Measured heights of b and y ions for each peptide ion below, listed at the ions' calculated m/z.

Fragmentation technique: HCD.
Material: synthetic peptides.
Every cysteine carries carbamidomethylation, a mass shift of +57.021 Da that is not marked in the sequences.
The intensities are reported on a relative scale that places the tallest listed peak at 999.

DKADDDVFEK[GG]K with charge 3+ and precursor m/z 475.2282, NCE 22
  mz = 147.11, i = 20, label = y1
  mz = 195.13, i = 10, label = y2²⁺
  mz = 244.13, i = 20, label = b2
  mz = 259.65, i = 20, label = y3²⁺
  mz = 315.17, i = 10, label = b3
  mz = 330.63, i = 90, label = b6²⁺
  mz = 333.18, i = 430, label = y4²⁺
  mz = 380.16, i = 40, label = b7²⁺
  mz = 382.72, i = 60, label = y5²⁺
  mz = 389.25, i = 150, label = y2
  mz = 430.19, i = 20, label = b4
  mz = 453.70, i = 20, label = b8²⁺
  mz = 518.29, i = 380, label = y3
  mz = 545.22, i = 60, label = b5
  mz = 590.78, i = 30, label = y9²⁺
  mz = 639.29, i = 20, label = b10²⁺
  mz = 654.83, i = 20, label = y10²⁺
  mz = 660.25, i = 999, label = b6
  mz = 665.36, i = 909, label = y4
  mz = 759.32, i = 509, label = b7
  mz = 764.43, i = 30, label = y5
  mz = 906.38, i = 40, label = b8
  mz = 1035.43, i = 10, label = b9

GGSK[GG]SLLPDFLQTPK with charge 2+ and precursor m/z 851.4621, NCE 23
  mz = 244.17, i = 90, label = y2
  mz = 345.21, i = 50, label = y3
  mz = 444.22, i = 90, label = b4
  mz = 473.27, i = 30, label = y4
  mz = 531.25, i = 90, label = b5
  mz = 586.36, i = 20, label = y5
  mz = 644.34, i = 190, label = b6
  mz = 733.42, i = 50, label = y6
  mz = 750.92, i = 60, label = y12²⁺
  mz = 757.42, i = 779, label = b7
  mz = 794.44, i = 150, label = y13²⁺
  mz = 822.95, i = 40, label = y14²⁺
  mz = 945.50, i = 999, label = y8
  mz = 969.50, i = 20, label = b9
  mz = 1058.59, i = 290, label = y9
  mz = 1116.57, i = 20, label = b10
  mz = 1171.67, i = 110, label = y10
  mz = 1229.65, i = 20, label = b11
  mz = 1258.70, i = 190, label = y11
  mz = 1357.71, i = 40, label = b12
  mz = 1458.76, i = 40, label = b13

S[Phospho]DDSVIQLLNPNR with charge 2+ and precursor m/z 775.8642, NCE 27
  mz = 175.12, i = 120, label = y1
  mz = 386.21, i = 749, label = y3
  mz = 398.06, i = 80, label = b3
  mz = 485.09, i = 150, label = b4
  mz = 500.26, i = 819, label = y4
  mz = 584.16, i = 130, label = b5
  mz = 613.34, i = 480, label = y5
  mz = 726.43, i = 480, label = y6
  mz = 854.48, i = 809, label = y7
  mz = 938.39, i = 110, label = b8
  mz = 967.57, i = 999, label = y8
  mz = 1066.64, i = 150, label = y9
  mz = 1153.67, i = 120, label = y10

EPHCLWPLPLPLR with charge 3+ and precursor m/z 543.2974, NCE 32
  mz = 175.12, i = 40, label = y1
  mz = 227.10, i = 20, label = b2
  mz = 298.20, i = 60, label = y5²⁺
  mz = 385.26, i = 160, label = y3
  mz = 412.18, i = 40, label = b6²⁺
  mz = 460.71, i = 80, label = b7²⁺
  mz = 498.34, i = 30, label = y4
  mz = 595.39, i = 999, label = y5
  mz = 637.28, i = 50, label = b5
  mz = 708.48, i = 30, label = y6
  mz = 805.53, i = 140, label = y7
  mz = 823.36, i = 160, label = b6
  mz = 1033.49, i = 20, label = b8

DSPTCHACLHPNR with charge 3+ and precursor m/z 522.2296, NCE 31
  mz = 175.12, i = 131, label = y1
  mz = 203.07, i = 213, label = b2
  mz = 262.14, i = 49, label = y4²⁺
  mz = 386.21, i = 901, label = y3
  mz = 398.70, i = 49, label = y6²⁺
  mz = 434.22, i = 115, label = y7²⁺
  mz = 502.75, i = 295, label = y8²⁺
  mz = 523.27, i = 213, label = y4
  mz = 582.76, i = 573, label = y9²⁺
  mz = 590.24, i = 33, label = b10²⁺
  mz = 633.28, i = 655, label = y10²⁺
  mz = 636.36, i = 66, label = y5
  mz = 681.81, i = 999, label = y11²⁺
  mz = 796.39, i = 180, label = y6
  mz = 867.43, i = 213, label = y7
  mz = 929.32, i = 33, label = b8
  mz = 1004.48, i = 82, label = y8
  mz = 1042.41, i = 49, label = b9
  mz = 1164.51, i = 33, label = y9

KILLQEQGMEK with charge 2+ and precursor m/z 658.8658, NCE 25
  mz = 147.11, i = 160, label = y1
  mz = 242.19, i = 210, label = b2
  mz = 276.16, i = 110, label = y2
  mz = 355.27, i = 180, label = b3
  mz = 407.20, i = 30, label = y3
  mz = 464.22, i = 110, label = y4
  mz = 468.35, i = 160, label = b4
  mz = 481.73, i = 10, label = y8²⁺
  mz = 538.28, i = 40, label = y9²⁺
  mz = 585.81, i = 20, label = b10²⁺
  mz = 592.28, i = 140, label = y5
  mz = 594.82, i = 60, label = y10²⁺
  mz = 596.41, i = 70, label = b5
  mz = 721.32, i = 230, label = y6
  mz = 725.46, i = 70, label = b6
  mz = 849.38, i = 380, label = y7
  mz = 853.51, i = 60, label = b7
  mz = 910.54, i = 40, label = b8
  mz = 962.46, i = 490, label = y8
  mz = 1041.58, i = 100, label = b9
  mz = 1075.55, i = 999, label = y9
  mz = 1170.62, i = 160, label = b10
  mz = 1188.63, i = 350, label = y10